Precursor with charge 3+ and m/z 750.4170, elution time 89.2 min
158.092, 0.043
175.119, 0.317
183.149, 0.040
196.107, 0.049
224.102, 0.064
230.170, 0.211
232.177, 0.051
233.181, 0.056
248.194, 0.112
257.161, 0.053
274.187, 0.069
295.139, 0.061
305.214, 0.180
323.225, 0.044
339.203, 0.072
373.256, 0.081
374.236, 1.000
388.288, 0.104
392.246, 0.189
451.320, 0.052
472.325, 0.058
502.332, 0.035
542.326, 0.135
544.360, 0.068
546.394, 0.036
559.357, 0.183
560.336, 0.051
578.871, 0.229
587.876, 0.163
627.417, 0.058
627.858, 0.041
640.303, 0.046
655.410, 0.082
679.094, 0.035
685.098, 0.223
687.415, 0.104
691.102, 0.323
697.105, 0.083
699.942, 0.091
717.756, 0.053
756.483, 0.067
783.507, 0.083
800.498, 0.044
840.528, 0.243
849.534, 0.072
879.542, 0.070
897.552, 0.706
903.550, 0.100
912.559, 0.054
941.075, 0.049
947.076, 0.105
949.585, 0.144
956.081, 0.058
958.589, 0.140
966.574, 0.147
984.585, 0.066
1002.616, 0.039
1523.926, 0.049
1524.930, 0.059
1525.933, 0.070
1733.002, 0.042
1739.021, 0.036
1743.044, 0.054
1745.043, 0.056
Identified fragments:
y1 +R 175.12
y2 +V 274.19
y3 +V 373.26
y4 +V 472.33
y5 +S 559.36
y6 +Q 687.42
y7 +L 800.50
y8 +P 897.55
b3 +[+304.2071]-S[+79.9663]PA 640.30
y1-NH3 158.09
y2-NH3 257.16
y8-H2O 879.54
y9-H3PO4 966.57
y10-H3PO4(2+) 699.94
y11-H3PO4(2+) 756.48
y13-H3PO4(2+) 840.53
b3-H3PO4 542.33
b4-H3PO4 655.41
b5-H3PO4(2+) 544.36
b6-H3PO4(2+) 627.86
precursor-H3PO4(3+) 717.76
int PLQ 339.20
tag ion 305.21
Best match: [+304.2071]-S[+79.9663]PALK[+304.2071]S[+79.9663]PLQSVVVR
Certainty: almost certain
Other candidates: none in contention
Modified residues: a TMTpro tag on the N-terminus, phosphorylation on S1, a TMTpro tag on K5 and phosphorylation on S6 | Elemental formula: C82[13C]14H169N21[15N]4O31P2 | Monoisotopic mass: 2248.2243 Da | Precursor error: +2.2 ppm | Backbone bonds with an ion: 9 of 13 | Protein match: Thyroid hormone receptor-associated protein 3 (Thrap3, Q569Z6) | Organism: Mus musculus | Neutral mass: 2248.229 Da | Order not shown by the fragments: S1-A3, L4-S6

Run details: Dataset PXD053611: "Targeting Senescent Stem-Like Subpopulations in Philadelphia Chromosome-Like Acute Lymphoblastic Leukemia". Sample organism: Mus musculus. Conditions of this sample: run type: fraction series; material: leukemia cells from xenograft; health: CRLF2-rearranged Ph-like B-cell acute lymphoblastic leukemia; treatment: ruxolitinib in vivo; extract: TiO2 phosphopeptide enrichment; mixed channels: ruxolitinib 0, 3, 7, 28, 56 days in two xenograft models; fraction: 9. Proteins were subjected to digestion with trypsin. MS2 spectra: HCD, acquired on Q Exactive HF.